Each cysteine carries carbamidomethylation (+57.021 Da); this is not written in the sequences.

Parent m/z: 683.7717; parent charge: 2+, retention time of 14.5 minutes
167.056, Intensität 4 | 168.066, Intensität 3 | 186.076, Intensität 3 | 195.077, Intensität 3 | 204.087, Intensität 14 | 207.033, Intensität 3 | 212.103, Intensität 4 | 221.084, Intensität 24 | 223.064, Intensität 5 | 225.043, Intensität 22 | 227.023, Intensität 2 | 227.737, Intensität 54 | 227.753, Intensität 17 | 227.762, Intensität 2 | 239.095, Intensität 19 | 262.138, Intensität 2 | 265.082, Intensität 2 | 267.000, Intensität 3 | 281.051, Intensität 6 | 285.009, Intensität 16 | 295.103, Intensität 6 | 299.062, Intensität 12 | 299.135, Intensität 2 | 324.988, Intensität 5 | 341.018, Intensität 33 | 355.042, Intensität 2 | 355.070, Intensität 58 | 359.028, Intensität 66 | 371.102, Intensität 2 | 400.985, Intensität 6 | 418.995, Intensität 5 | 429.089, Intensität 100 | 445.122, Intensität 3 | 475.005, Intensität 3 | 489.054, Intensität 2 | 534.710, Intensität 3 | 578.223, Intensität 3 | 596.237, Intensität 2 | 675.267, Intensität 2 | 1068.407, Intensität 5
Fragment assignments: y2 +DK 262.14, y5 +CSS 596.24, y9 1068.41, y9^2 534.71, y10^2 +S 578.22, b2 +NP 212.10, b3 +S 299.14, b2-NH3 195.08, p-NH3^2 675.27
Proposed peptide: NPSPSCQCSSDK (prob. 90%)
Elemental formula: C51H83N17O23S2
Monoisotopic mass: 1365.5289 Da
Precursor error: -0.0 ppm
Bonds covered: 4 of 11
Measured neutral mass: 1365.529 Da
Residues whose order the peaks leave open: N1-P2, P4-Q7, C8-S10, D11-K12

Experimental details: The proteins were cleaved with trypsin. The peptide ions were fragmented by HCD.